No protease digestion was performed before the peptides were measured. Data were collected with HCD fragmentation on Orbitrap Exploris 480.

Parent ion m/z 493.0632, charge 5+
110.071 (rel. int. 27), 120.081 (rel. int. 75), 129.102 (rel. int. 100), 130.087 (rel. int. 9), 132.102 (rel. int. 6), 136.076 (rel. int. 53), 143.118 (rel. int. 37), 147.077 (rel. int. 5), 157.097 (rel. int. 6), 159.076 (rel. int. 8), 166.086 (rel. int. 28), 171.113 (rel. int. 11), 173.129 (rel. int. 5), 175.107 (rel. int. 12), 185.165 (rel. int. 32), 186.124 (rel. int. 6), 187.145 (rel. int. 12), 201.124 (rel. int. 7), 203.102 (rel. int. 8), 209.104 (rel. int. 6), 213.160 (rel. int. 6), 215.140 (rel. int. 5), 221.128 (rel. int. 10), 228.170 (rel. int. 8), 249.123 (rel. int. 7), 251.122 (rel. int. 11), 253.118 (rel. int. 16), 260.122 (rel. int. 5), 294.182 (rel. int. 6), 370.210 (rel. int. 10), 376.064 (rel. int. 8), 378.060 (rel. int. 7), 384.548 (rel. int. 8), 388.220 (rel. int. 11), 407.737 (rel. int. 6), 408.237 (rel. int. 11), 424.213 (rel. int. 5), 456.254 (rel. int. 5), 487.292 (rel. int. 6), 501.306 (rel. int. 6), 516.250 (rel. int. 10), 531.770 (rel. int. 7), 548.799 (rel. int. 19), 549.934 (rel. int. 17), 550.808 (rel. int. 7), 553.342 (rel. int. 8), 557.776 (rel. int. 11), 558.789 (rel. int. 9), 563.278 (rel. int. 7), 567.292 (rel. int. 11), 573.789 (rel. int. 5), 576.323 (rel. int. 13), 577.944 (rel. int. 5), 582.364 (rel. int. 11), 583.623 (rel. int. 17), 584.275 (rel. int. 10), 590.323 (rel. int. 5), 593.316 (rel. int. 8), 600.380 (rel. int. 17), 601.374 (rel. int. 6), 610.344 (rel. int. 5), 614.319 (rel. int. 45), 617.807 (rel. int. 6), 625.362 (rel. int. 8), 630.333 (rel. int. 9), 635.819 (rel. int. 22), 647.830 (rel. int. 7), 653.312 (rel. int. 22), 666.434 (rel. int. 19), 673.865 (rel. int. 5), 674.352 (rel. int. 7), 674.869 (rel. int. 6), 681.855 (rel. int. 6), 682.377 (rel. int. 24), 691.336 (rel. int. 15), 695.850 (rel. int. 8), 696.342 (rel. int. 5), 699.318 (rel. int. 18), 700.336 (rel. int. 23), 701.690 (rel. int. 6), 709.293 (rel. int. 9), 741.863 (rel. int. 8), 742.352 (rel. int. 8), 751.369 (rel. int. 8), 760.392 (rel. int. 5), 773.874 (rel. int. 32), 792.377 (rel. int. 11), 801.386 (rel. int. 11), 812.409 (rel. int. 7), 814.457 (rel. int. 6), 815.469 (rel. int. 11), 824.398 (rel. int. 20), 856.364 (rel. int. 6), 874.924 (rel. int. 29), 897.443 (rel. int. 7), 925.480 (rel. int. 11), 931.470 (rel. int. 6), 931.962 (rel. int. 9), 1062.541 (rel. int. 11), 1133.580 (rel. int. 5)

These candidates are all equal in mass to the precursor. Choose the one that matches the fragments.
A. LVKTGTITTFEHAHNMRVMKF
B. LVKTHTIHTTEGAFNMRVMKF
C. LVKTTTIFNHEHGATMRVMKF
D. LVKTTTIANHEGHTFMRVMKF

A

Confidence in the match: near certain, 99%
Peak labels: y1 = 166.086 | y2 = 294.182 | y7 = 925.480 | y8 = 1062.541 | y8(2+) = 531.770 | y9 = 1133.580 | y9(2+) = 567.292 | y10(2+) = 635.819 | y10(3+) = 424.213 | y11(2+) = 700.336 | y12(2+) = 773.874 | y12(3+) = 516.250 | y13(2+) = 824.398 | y13(3+) = 549.934 | y14(2+) = 874.924 | y14(3+) = 583.623 | y15(2+) = 931.470 | b2 = 213.160 | b6 = 600.380 | y11-H2O(2+) = 691.336 | b6-H2O = 582.364 | b14-NH3(2+) = 760.392 | a2 = 185.165 | int(TGT) = 260.122 | int(KTGT) = 388.220 | imm. H = 110.071 | imm. F = 120.081